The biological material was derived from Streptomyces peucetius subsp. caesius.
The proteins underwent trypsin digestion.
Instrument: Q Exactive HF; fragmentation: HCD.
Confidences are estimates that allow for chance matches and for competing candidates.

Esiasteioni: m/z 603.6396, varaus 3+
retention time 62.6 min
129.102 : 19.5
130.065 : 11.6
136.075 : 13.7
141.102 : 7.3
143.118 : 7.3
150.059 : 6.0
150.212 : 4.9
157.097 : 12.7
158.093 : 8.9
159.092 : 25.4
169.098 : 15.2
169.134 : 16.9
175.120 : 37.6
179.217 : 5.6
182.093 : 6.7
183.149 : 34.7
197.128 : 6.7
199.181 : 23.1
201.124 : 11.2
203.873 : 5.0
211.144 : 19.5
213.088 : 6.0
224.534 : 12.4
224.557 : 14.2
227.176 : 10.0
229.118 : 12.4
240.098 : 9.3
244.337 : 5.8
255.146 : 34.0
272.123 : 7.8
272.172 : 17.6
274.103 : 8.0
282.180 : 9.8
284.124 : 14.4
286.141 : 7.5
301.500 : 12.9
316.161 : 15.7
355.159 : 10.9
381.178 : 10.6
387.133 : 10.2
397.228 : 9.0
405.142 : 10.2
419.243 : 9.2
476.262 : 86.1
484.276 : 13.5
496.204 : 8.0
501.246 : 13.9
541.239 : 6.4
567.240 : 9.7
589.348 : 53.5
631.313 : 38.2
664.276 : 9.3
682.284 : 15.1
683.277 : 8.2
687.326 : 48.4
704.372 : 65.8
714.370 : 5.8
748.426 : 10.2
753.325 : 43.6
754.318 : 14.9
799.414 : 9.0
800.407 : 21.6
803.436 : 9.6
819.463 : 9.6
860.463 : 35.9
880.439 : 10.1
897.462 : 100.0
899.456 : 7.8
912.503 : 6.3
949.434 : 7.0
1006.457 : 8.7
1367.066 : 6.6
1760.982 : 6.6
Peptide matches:
* WPDPADAPVGVDLGFPR (high)
PTMs: none
Calculated mass: 1807.8893 Da
Precursor error: +4.2 ppm
Cleavages seen: 10 of 16
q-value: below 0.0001
What each peak is:
  158.093 y(1)-NH3
  159.092 immonium W
  175.120 y(1)
  255.146 y(2)-NH3
  272.123 int GVD
  272.172 y(2)
  284.124 int DPA
  286.141 int DLG
  355.159 int PADA
  381.178 int PDPA
  419.243 y(3)
  476.262 y(4)
  496.204 int PDPAD
  567.240 int PDPADA
  589.348 y(5)
  664.276 b(6)-H2O
  682.284 b(6)
  704.372 y(6)
  753.325 b(7)
  803.436 y(7)
  860.463 y(8)
  949.434 b(9)
  1006.457 b(10)
Probably co-isolated: LLEQM[Oxidation]PAIPLWYYR, 3+, precursor 603.66. Ions: b(2) 227.176, b(4) 484.276, y(3) 501.246, b(5) 631.313, y(4) 687.326, y(5) 800.407, y(6) 897.462